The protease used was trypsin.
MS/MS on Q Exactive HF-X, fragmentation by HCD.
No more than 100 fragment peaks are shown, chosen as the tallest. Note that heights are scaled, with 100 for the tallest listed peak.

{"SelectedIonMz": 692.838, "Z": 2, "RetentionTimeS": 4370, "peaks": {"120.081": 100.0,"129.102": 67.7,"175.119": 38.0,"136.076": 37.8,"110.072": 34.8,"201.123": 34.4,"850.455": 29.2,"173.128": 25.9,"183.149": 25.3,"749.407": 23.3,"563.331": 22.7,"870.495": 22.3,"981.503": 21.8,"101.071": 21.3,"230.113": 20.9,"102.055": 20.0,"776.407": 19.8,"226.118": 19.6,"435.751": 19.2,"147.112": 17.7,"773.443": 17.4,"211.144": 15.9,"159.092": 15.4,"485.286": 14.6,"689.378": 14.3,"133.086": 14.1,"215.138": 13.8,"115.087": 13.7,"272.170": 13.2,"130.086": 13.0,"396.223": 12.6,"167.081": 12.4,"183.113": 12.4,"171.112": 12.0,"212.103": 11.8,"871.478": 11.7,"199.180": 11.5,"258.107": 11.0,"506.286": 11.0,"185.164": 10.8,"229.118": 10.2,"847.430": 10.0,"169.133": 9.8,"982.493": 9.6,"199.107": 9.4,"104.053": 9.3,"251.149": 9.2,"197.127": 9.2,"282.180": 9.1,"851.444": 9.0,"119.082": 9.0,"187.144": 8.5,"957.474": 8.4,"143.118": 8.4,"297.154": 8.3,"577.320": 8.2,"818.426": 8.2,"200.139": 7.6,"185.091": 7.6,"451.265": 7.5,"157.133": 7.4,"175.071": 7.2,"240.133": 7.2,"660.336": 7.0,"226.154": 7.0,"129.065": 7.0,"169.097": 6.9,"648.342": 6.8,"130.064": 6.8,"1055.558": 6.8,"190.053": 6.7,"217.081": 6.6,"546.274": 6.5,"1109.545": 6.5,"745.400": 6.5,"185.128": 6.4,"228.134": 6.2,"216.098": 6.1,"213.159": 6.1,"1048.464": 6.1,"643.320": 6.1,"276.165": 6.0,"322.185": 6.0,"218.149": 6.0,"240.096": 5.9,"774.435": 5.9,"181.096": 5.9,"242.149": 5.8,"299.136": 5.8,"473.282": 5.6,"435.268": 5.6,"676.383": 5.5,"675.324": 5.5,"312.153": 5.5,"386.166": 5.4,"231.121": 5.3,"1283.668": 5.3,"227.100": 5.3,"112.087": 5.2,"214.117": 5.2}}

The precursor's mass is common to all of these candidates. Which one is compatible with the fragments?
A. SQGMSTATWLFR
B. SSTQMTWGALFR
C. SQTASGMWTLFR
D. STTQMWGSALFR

SSTQMTWGALFR, candidate B. Matched b and y ions stand at 5 for A, 9 for B, 4 for C and 3 for D.

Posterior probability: 99%
Ion assignments: immonium Q = 101.071 | immonium M = 104.053 | immonium R-NH3 = 112.087 | immonium F = 120.081 | immonium W = 159.092 | b2 = 175.071 | y1 = 175.119 | internal-GAL = 242.149 | b3-H2O = 258.107 | y2 = 322.185 | b4-H2O = 386.166 | y3 = 435.268 | y9-H2O^2+ = 546.274 | y5 = 563.331 | y6 = 749.407 | y7 = 850.455 | y8 = 981.503 | y9 = 1109.545